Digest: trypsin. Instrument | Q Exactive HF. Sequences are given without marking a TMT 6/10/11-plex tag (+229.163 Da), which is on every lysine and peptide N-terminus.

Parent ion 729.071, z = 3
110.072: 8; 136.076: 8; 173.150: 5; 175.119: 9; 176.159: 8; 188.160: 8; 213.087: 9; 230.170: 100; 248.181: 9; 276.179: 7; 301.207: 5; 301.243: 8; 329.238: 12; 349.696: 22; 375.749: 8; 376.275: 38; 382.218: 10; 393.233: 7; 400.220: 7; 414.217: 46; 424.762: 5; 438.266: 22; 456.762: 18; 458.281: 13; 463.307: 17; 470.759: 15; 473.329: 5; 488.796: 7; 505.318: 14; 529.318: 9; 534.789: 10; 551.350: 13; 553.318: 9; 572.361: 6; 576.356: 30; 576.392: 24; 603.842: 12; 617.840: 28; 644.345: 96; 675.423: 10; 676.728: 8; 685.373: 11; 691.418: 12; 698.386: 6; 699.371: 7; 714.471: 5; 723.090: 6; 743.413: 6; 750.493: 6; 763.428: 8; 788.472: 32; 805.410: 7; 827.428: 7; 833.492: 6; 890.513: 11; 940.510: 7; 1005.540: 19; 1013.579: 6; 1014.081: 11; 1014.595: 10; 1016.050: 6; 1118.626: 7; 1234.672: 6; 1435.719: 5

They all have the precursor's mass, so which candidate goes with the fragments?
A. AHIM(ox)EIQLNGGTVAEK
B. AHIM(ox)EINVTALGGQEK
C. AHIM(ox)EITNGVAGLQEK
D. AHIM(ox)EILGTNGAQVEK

AHIM(ox)EIQLNGGTVAEK (A). A count of matched b and y ions gives 17 for A, 12 for B, 12 for C and 12 for D.

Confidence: 0.99
Peak identities: 110.072 imm(H), 230.170 intact tag, 276.179 b3^2, 301.207 b1, 349.696 b4^2, 376.275 y1, 414.217 b5^2, 438.266 b2, 470.759 b6^2, 505.318 y2, 534.789 b7^2, 551.350 b3, 576.356 y3, 675.423 y4, 698.386 b4, 763.428 b5-CH4SO, 827.428 b5, 833.492 y6, 890.513 y7, 940.510 b6